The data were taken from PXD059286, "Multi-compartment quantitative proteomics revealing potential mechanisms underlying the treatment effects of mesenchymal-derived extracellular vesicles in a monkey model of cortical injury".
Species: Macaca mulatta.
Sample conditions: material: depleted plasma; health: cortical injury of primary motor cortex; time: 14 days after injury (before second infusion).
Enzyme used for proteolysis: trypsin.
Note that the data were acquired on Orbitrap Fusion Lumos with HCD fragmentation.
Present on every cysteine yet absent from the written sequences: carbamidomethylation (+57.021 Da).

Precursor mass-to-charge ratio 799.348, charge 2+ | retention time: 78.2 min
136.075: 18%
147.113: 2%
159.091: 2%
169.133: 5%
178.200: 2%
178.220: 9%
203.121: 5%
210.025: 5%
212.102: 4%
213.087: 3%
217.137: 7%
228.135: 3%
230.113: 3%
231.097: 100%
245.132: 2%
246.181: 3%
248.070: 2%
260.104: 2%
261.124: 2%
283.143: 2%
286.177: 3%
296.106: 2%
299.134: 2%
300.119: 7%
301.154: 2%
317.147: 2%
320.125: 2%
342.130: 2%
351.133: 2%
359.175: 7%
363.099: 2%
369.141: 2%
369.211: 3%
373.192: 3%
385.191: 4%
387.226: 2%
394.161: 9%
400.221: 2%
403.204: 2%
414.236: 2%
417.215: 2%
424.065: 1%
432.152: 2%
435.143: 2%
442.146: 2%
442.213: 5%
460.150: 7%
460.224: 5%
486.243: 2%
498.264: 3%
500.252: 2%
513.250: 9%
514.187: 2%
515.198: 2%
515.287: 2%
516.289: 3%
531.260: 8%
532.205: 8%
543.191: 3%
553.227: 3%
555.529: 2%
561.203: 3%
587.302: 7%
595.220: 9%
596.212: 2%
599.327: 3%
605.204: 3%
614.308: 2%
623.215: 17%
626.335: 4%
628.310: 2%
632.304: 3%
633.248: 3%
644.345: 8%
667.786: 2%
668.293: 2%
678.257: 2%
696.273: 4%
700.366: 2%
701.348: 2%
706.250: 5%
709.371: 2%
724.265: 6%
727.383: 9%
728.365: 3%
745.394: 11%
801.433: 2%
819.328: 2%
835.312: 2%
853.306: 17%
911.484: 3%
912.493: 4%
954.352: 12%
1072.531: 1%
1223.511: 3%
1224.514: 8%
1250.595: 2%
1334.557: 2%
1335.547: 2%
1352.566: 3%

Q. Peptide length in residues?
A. Length: 14 residues.

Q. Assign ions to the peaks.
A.
m/z 231.097: y2
m/z 136.075: Y immonium
m/z 623.215: y5-H2O
m/z 853.306: y7
m/z 954.352: y8
m/z 745.394: b7
m/z 727.383: b7-H2O
m/z 513.250: b5-H2O
m/z 394.161: y3
m/z 531.260: b5
m/z 644.345: b6
m/z 359.175: b3
m/z 460.150: PDSC internal
m/z 300.119: PDS internal
m/z 203.121: a2
m/z 460.224: b4
m/z 442.213: b4-H2O
m/z 212.102: QT-H2O internal
m/z 626.335: b6-H2O
m/z 230.113: QT internal
m/z 728.365: b7-NH3
m/z 213.087: y2-H2O
m/z 228.135: VQ internal
m/z 286.177: TAL internal
m/z 261.124: YP internal
m/z 301.154: QTA internal
m/z 387.226: TALT internal
m/z 283.143: QTA-H2O internal
m/z 248.070: SC internal
m/z 414.236: QTAL internal
m/z 363.099: DSC internal
m/z 400.221: VQTA internal

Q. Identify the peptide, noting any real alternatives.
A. MVQTALTPDSCYPD (prob. 0.99)